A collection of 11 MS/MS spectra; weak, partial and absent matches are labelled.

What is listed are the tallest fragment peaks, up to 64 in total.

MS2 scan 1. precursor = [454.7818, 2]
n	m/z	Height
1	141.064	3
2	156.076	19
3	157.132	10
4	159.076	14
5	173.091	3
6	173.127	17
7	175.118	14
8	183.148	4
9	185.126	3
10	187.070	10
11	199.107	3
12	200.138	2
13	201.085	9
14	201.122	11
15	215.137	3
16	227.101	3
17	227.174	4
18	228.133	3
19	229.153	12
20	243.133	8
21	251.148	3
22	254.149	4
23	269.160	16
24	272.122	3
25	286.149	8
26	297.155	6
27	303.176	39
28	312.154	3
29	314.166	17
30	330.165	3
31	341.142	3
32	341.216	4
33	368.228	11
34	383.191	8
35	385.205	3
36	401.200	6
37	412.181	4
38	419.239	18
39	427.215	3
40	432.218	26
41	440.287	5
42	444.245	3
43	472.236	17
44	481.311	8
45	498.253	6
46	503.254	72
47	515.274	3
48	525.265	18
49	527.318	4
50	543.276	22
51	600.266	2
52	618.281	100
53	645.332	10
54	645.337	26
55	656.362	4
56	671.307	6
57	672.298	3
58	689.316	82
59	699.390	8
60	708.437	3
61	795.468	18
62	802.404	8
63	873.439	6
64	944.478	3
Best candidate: ISNLIVLH
Confidence: 45%
Close rivals: ISNLLVLH (45%)
These differ only by I and L, which have the same mass.
Neutral mass: 907.549 Da
Fragment assignments (top candidate): y1 = 156.08, a2 = 173.13, b2 = 201.12, y2-18 = 251.15, y2 = 269.16, b3-18 = 297.16, y3 = 368.23, y4 = 481.31, y6 = 708.44, y7 = 795.47

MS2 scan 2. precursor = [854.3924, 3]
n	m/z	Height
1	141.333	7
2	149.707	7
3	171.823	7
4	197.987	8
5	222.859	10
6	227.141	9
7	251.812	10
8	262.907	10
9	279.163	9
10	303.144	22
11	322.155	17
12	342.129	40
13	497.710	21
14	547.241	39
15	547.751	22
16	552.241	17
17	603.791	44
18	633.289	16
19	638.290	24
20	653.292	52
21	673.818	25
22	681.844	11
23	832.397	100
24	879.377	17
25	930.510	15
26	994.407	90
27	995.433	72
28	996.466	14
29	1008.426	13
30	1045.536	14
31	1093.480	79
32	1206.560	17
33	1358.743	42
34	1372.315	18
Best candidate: HGEEVTPEDVLSAAMYPDVFAHF
Confidence: 90%
Modified residues: none | Neutral mass: 2560.155 Da | Residues whose order the peaks leave open: H1-V5, P7-E8, S12-Y16, P17-A21, H22-F23
Fragment assignments: y2 = 303.14, internal PED = 342.13, b9^2+ = 497.71, b10^2+ = 547.24, b5 = 552.24, b11^2+ = 603.79, b12-18^2+ = 638.29, b6 = 653.29, b13-18^2+ = 673.82, y7 = 832.40, b8 = 879.38, b9 = 994.41, y18-18^2+ = 996.47, b10 = 1093.48, b11 = 1206.56

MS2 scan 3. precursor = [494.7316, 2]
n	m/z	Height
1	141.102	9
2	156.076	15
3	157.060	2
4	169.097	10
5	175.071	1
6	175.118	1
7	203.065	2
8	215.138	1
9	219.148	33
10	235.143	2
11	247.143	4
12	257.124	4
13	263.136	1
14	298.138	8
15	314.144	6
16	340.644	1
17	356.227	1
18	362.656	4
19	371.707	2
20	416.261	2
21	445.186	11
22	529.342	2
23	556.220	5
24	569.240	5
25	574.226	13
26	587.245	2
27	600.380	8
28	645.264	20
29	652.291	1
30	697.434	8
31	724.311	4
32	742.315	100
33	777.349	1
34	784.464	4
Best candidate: FVPAEMGTH
Confidence: 99%
Modified residues: none | Neutral mass: 987.449 Da | Residues whose order the peaks leave open: F1-V2
Fragment assignments: internal PA-28 = 141.10, y1 = 156.08, internal PA = 169.10, a2 = 219.15, b2 = 247.14, y2 = 257.12, internal PAE = 298.14, y3 = 314.14, y7-18^2+ = 362.66, y4 = 445.19, y5-18 = 556.22, y5 = 574.23, internal PAEMGT = 587.25, y6 = 645.26, y7-18 = 724.31, y7 = 742.32

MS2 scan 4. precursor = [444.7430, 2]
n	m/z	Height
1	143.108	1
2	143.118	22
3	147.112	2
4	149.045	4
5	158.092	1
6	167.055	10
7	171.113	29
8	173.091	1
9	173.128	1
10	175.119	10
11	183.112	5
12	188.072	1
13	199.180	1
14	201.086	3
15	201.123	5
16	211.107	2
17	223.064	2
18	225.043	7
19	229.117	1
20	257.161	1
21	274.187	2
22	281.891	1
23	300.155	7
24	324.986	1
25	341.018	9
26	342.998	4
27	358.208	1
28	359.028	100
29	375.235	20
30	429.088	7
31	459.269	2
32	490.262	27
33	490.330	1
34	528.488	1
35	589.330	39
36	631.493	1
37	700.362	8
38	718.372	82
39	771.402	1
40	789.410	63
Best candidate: VAEVDTVR
Confidence: 99%
Modified residues: none | Neutral mass: 887.471 Da | Residues whose order the peaks leave open: none
Fragment assignments: a2 = 143.12, y1-17 = 158.09, b2 = 171.11, internal AE-28 = 173.09, internal TV-28 = 173.13, y1 = 175.12, internal TV-18 = 183.11, internal AE = 201.09, internal TV = 201.12, internal EV-18 = 211.11, internal EV = 229.12, y2-17 = 257.16, y2 = 274.19, b3 = 300.16, y3-17 = 358.21, y3 = 375.24, y4 = 490.26, y5 = 589.33, y6-18 = 700.36, y6 = 718.37, y7-18 = 771.40, y7 = 789.41

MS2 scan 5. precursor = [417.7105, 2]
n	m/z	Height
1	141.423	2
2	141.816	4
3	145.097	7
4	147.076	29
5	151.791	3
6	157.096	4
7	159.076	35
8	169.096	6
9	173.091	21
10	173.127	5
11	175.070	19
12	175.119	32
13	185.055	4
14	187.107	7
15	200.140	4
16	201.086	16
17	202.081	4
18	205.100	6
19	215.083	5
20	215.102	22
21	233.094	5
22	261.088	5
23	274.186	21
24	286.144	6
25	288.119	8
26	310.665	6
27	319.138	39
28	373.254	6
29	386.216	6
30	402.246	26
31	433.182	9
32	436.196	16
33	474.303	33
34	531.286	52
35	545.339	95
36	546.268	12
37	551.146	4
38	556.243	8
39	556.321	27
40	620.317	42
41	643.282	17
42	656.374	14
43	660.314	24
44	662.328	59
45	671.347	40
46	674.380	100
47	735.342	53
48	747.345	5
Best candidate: ATMEVQR
Confidence: 85%
Close rivals: something unlisted (15%)
Modified residues: none | Neutral mass: 833.406 Da | Residues whose order the peaks leave open: A1-T2, V5-Q6
Fragment assignments: a2 = 145.10, b2 = 173.09, y1 = 175.12, y3 = 402.25, b4 = 433.18, y4 = 531.29, b6-17 = 643.28, b6 = 660.31, y5 = 662.33

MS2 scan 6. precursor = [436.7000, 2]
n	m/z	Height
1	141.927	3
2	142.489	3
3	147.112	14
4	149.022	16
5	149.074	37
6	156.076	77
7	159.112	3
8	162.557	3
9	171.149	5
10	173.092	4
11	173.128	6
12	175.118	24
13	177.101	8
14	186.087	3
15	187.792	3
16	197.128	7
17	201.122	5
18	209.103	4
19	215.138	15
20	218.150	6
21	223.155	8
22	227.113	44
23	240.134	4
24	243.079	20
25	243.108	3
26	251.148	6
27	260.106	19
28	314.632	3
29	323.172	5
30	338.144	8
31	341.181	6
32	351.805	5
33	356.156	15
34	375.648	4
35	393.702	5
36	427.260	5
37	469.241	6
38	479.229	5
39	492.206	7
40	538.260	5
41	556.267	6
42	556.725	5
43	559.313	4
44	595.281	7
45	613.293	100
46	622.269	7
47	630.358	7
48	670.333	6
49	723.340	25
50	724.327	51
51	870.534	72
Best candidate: MQGSLEAH
Confidence: 99%
Modified residues: none | Neutral mass: 871.385 Da | Residues whose order the peaks leave open: M1-Q2
Fragment assignments: y1 = 156.08, internal SL-28 = 173.13, internal QG = 186.09, internal SL = 201.12, y2-18 = 209.10, y2 = 227.11, b2-17 = 243.08, b2 = 260.11, y3-18 = 338.14, y3 = 356.16, y4 = 469.24, y5-18 = 538.26, y5 = 556.27, y6-18 = 595.28, y6 = 613.29, y7-18 = 723.34, y7-17 = 724.33

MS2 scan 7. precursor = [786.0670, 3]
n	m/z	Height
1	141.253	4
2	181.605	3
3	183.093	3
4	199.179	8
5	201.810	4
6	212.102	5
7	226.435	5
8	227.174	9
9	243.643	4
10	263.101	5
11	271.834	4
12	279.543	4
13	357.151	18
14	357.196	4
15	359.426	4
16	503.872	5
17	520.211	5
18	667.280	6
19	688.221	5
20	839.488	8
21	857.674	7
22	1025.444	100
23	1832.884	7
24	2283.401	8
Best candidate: LILSETSIFDVLPNFFYHSN
Confidence: 90%
Modified residues: none | Neutral mass: 2355.179 Da | Residues whose order the peaks leave open: L3-L12, P13-F15, H18-N20
Fragment assignments: a2 = 199.18, internal PN = 212.10, b2 = 227.17, internal FD = 263.10, y3 = 357.15, y4 = 520.21, y5 = 667.28, b8-18 = 839.49, y8 = 1025.44

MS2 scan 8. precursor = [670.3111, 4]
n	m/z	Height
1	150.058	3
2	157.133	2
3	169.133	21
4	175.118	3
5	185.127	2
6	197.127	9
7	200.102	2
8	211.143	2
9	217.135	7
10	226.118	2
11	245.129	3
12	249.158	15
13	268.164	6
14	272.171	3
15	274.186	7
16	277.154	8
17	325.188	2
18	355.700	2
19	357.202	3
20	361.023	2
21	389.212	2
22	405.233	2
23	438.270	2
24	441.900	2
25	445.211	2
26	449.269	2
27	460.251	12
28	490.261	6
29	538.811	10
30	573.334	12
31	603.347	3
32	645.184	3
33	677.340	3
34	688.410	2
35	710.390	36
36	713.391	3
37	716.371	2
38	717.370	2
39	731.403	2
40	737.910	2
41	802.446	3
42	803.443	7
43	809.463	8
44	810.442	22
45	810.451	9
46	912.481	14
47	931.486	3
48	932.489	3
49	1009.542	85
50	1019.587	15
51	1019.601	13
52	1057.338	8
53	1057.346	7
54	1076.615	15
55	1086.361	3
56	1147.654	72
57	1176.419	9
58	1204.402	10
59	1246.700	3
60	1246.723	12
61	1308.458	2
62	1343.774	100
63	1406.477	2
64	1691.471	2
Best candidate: IYAEDPSNNFMPVAGPLVHLSTPR with an iron(III) ion in place of three protons (+52.911 Da) (unlocalised)
Confidence: 90%
Neutral mass: 2677.215 Da
Fragment assignments: internal PV-28 = 169.13, y1 = 175.12, internal PV = 197.13, internal PL = 211.14, internal AGP = 226.12, a2 = 249.16, internal PVA = 268.16, y2 = 272.17, b2 = 277.15, internal PVAG = 325.19, y6^2+ = 355.70, y7^2+ = 405.23, y4 = 460.25, y10^2+ = 538.81, y5 = 573.33, y6 = 710.39, y14^2+ = 737.91, y15-18^2+ = 802.45, y7 = 809.46, y9 = 1019.60, b9 = 1057.35, y10 = 1076.62, y11 = 1147.65, a10 = 1176.42, b10 = 1204.40, y12 = 1246.72, y13 = 1343.77

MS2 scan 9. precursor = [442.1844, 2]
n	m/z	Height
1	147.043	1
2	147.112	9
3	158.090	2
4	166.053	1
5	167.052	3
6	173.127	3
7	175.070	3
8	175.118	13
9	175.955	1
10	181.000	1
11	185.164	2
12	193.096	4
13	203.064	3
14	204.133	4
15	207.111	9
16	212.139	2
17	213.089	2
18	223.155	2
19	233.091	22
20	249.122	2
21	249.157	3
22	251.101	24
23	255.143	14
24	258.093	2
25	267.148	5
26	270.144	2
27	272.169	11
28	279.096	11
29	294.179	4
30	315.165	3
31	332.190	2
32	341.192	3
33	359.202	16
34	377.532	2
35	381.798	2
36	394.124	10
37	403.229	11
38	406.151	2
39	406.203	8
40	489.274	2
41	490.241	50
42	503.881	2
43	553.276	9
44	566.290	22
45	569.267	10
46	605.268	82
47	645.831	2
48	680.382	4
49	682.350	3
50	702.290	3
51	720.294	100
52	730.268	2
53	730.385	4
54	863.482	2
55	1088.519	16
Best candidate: YDDMSPR
Confidence: 99%
Modified residues: none | Neutral mass: 882.354 Da | Residues whose order the peaks leave open: none
Fragment assignments: y1-17 = 158.09, y1 = 175.12, a2 = 251.10, y2-17 = 255.14, y2 = 272.17, b2 = 279.10, y3-18 = 341.19, y3 = 359.20, b3 = 394.12, y4 = 490.24, y5 = 605.27, y6-18 = 702.29, y6 = 720.29

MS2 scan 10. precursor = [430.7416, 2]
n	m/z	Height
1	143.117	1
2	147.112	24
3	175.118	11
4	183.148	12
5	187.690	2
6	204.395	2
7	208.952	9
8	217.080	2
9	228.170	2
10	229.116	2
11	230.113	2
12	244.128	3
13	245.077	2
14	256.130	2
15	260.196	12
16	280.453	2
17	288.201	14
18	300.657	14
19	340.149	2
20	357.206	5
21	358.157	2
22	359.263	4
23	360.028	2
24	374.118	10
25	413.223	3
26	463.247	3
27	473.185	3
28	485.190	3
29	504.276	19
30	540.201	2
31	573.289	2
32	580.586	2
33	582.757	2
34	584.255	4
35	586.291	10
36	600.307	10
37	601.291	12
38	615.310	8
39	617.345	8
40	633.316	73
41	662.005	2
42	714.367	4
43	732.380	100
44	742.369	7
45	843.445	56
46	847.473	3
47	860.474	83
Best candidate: KDEEVLK
Confidence: 55%
Close rivals: KVEEDLK (10%); something unlisted (35%)
Different peptides fit this precursor.
Neutral mass: 859.469 Da
Fragment assignments (top candidate): y1 = 147.11, b2 = 244.13, y2 = 260.20, internal EEV-18 = 340.15, internal EEV = 358.16, y3 = 359.26, internal DEE = 374.12, internal DEEV = 473.19, b4-17 = 485.19, b5-17 = 584.26, y5 = 617.35, b6 = 714.37, y6 = 732.38, precursor = 860.47

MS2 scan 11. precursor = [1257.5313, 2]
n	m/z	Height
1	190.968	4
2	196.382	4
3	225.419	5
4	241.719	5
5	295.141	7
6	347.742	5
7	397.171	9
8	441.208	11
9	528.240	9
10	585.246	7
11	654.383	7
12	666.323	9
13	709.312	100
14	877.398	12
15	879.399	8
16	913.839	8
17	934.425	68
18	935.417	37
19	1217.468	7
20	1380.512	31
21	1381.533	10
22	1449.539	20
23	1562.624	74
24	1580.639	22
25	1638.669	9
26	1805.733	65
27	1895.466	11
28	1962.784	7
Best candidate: NSM(+15.99)HVDMADEAYSIGPAPSQQSY
Confidence: 70%
Close rivals: NSMHVDM(+15.99)ADEAYSIGPAPSQQSY (15%); something unlisted (15%)
The peaks do not settle the modification site.
Neutral mass: 2513.048 Da
Fragment assignments (top candidate): y3 = 397.17, internal PSQQ = 441.21, internal PSQQS = 528.24, b5 = 585.25, y6 = 709.31, y8 = 877.40, y9 = 934.43, b11 = 1217.47, b12 = 1380.51, b13-18 = 1449.54, b14-18 = 1562.62, b14 = 1580.64, b17 = 1805.73

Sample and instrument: The analysed material came from Homo sapiens. Proteins were digested with trypsin. Analysis was carried out on Q Exactive. The peak lists were processed by MaxQuant, which moves fragments of known charge to their 1+ m/z.